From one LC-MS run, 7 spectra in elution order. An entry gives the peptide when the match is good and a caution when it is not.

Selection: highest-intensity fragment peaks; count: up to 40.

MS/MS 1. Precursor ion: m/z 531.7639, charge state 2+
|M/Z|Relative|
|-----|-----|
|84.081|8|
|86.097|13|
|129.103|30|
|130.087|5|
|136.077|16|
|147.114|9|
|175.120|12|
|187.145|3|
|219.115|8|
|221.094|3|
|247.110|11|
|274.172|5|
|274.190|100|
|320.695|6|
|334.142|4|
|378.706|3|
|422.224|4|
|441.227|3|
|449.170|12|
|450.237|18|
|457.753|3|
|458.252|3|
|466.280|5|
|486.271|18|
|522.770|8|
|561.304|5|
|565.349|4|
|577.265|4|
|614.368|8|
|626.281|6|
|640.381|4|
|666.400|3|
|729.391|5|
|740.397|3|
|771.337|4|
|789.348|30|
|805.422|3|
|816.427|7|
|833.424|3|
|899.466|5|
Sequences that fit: not identified
Measured neutral mass: 1061.513 Da

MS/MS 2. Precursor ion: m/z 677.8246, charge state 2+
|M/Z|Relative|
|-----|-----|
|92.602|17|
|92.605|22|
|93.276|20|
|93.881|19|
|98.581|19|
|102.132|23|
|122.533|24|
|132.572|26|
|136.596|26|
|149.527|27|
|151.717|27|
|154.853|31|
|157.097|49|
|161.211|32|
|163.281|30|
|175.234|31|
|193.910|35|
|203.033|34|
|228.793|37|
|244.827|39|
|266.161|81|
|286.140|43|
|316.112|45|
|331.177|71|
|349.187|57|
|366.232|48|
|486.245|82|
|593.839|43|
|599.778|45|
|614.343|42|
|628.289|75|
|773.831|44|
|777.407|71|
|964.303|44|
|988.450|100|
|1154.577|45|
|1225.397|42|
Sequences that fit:
* VGEEYYKHW[+15.9949]K: 0.60
Measured neutral mass: 1353.635 Da
Annotation: [(988.450, "b8-H2O"), (486.245, "y3"), (628.289, "y9++"), (331.177, "y2-H2O"), (777.407, "y5"), (349.187, "y2"), (157.097, "b2"), (316.112, "int(GEE)"), (599.778, "y8++"), (286.140, "b3"), (614.343, "y4")]

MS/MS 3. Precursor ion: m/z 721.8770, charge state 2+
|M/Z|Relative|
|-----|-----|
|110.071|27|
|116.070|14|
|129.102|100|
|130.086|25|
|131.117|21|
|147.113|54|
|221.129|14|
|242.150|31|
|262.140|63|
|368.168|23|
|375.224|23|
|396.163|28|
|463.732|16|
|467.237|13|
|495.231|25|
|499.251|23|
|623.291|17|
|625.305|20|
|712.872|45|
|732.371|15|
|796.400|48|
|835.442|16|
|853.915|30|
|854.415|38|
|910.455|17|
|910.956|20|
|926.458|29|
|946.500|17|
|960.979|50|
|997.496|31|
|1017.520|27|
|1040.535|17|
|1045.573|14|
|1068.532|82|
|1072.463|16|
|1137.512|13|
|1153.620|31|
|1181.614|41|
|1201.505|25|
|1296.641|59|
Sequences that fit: unidentified
Measured neutral mass: 1441.739 Da

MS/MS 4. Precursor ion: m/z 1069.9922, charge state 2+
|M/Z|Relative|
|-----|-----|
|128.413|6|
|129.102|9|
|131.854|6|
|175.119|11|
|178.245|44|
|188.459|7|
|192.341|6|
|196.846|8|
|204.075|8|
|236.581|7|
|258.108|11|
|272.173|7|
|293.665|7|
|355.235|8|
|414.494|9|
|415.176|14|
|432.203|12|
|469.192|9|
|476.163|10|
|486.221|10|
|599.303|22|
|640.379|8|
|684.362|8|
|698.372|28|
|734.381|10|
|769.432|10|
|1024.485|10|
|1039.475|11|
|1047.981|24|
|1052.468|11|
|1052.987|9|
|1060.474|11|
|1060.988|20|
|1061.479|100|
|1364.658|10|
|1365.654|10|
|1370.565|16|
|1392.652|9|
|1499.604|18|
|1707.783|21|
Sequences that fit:
* RGVVVEEFTGTGC[+57.0215]PW[+31.9898]C[+57.0215]PR: 0.40
Measured neutral mass: 2137.970 Da
Annotation: [(1061.479, "prec-NH3++"), (1707.783, "b15"), (1060.988, "prec-H2O++"), (1499.604, "y12"), (1370.565, "y11"), (415.176, "y3-NH3"), (432.203, "y3"), (175.119, "y1"), (476.163, "int(C[+57.0215]PW[+31.9898])"), (1365.654, "a13 isotope"), (1364.658, "a13"), (1392.652, "b13"), (355.235, "int(GVVV)"), (640.379, "b6"), (272.173, "y2")]

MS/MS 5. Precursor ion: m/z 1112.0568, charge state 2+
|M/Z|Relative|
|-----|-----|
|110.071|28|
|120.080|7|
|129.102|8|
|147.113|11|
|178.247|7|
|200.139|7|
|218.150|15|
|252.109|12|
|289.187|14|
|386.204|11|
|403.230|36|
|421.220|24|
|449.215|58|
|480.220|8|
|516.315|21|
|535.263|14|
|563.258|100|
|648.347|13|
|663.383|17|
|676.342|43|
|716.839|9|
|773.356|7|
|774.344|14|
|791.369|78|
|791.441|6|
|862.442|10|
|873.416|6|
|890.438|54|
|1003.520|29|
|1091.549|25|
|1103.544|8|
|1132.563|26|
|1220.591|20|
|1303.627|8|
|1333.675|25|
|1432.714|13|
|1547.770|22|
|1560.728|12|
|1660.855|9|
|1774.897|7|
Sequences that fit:
* [+26.0157]-M[+15.9949]EKGGITIESTNAAFNAKGNK: 0.20
* VVKTFETDNGGGNTFYKAFK: 0.15
Measured neutral mass: 2222.099 Da
Annotation under the best match: [(676.342, "y13++"), (1333.675, "y13-H2O"), (1547.770, "y15-H2O"), (147.113, "y1"), (1660.855, "y16-H2O"), (1303.627, "b12"), (129.102, "y1-H2O"), (1103.544, "prec-NH3++"), (120.080, "immonium F"), (1774.897, "y18-H2O")]

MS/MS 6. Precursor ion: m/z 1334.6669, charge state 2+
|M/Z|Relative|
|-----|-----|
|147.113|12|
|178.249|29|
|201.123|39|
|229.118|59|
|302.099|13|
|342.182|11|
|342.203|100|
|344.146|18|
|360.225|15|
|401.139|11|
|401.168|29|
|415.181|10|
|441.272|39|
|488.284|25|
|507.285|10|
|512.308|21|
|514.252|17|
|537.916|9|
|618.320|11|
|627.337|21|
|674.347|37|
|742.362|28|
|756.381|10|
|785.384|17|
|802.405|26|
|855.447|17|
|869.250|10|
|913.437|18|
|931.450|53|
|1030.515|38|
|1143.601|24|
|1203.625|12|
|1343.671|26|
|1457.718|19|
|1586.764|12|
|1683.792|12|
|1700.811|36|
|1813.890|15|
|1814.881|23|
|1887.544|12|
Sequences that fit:
* DIIVADDIINENGE[+14.0157]IVEQGEQGGVK: 0.85
Monoisotopic mass: 2667.3239 Da; Share of listed intensity explained: 85%; Measured neutral mass: 2667.319 Da; Order not fixed by the main ion series: D1-I2, G13-E14, G19-E20, G22-V24
Annotation: [(342.203, "b3"), (229.118, "b2"), (931.450, "y9"), (441.272, "b4"), (201.123, "a2"), (1030.515, "y10"), (674.347, "y7"), (1700.811, "y16"), (401.168, "int(VADD)"), (742.362, "b7"), (802.405, "y8"), (1343.671, "y13"), (488.284, "y5"), (1143.601, "y11"), (1814.881, "y17 isotope"), (627.337, "b6"), (512.308, "b5"), (1457.718, "y14"), (913.437, "y9-H2O"), (344.146, "int(DDI)"), (855.447, "b8"), (785.384, "y8-NH3"), (360.225, "y4"), (1813.890, "y17"), (302.099, "int(ADD)"), (1586.764, "y15"), (1683.792, "y16-NH3"), (147.113, "y1"), (415.181, "int(ADDI)")]

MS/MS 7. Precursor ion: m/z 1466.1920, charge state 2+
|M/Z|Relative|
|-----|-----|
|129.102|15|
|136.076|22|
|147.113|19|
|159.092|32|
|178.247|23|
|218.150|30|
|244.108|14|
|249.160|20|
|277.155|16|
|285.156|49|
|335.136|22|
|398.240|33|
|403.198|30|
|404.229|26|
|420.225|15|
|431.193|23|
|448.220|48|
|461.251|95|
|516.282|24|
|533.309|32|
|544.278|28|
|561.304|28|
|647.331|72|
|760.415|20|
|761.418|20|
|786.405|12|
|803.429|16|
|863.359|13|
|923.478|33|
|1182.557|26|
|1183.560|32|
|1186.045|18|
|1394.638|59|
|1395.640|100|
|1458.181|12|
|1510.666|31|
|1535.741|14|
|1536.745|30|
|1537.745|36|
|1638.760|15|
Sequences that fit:
* IYNGLIELSC[+57.0215]EKDPDSGDYLWGWAK selected as M+2: 0.99
Monoisotopic mass: 2928.3640 Da; Share of listed intensity explained: 86%; Measured neutral mass: 2930.369 Da (M+2 peak); Order not fixed by the main ion series: I1-Y2, N3-G4, I6-E7, L8-D13, P14-D15, S16-D18
Annotation: [(1395.640, "y12 isotope"), (461.251, "y4"), (647.331, "y5"), (1394.638, "y12"), (285.156, "int(NGL)"), (448.220, "b4"), (1537.745, "b13 2nd isotope"), (398.240, "int(NGLI)"), (923.478, "y7"), (159.092, "immonium W"), (1183.560, "y10 isotope"), (533.309, "a5"), (218.150, "y2"), (1536.745, "b13 isotope"), (561.304, "b5"), (544.278, "b5-NH3"), (404.229, "y3"), (1182.557, "y10"), (431.193, "b4-NH3"), (136.076, "immonium Y"), (335.136, "int(YNG)"), (761.418, "y6 isotope"), (760.415, "y6"), (249.160, "a2"), (147.113, "y1"), (277.155, "b2"), (803.429, "b7"), (420.225, "a4"), (129.102, "y1-H2O"), (1535.741, "b13"), (244.108, "int(WG)"), (786.405, "b7-NH3")]

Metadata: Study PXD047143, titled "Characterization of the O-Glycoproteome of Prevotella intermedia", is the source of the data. Organism(s): Prevotella intermedia ATCC 25611 = DSM 20706. Experimental condition: strain: ATCC 25611. The digesting enzyme was trypsin. Instrument used: Orbitrap Fusion Lumos.